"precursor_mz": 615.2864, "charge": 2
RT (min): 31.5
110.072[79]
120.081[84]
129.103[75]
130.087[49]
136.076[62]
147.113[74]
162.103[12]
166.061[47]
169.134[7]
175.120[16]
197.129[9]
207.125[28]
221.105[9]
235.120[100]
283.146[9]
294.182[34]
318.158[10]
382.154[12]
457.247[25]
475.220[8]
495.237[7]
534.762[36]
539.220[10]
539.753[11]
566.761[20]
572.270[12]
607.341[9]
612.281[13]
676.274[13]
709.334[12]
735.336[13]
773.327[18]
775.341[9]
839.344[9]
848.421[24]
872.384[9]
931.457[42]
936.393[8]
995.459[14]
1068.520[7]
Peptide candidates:
#1 PHM(ox)LYDYFK - near certain
Modified residues: oxidation on M3
Molecular formula: C59H80N12O15S
Theoretical neutral mass: 1228.5587 Da
Precursor mass error: -0.4 ppm
Precursor neutral mass: 1228.558 Da
Residues the ladder does not order: none
Peaks accounted for: y1 147.113, y2 294.182, y3 457.247, y4 572.270, y5 735.336, y6 848.421, y7 995.459, y8^2 566.761, b2 235.120, b3 382.154, b4 495.237, b6 773.327, b7 936.393, y1-H2O 129.103, y1-NH3 130.087, y7-CH4SO 931.457, y8-CH4SO 1068.520, y8-CH4SO^2 534.762, b3-CH4SO 318.158, b6-CH4SO 709.334, a2 207.125, internal M(ox)LYD 539.220, immonium H 110.072, immonium F 120.081, immonium Y 136.076

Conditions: Protein cleavage by trypsin. Ions fragmented via HCD.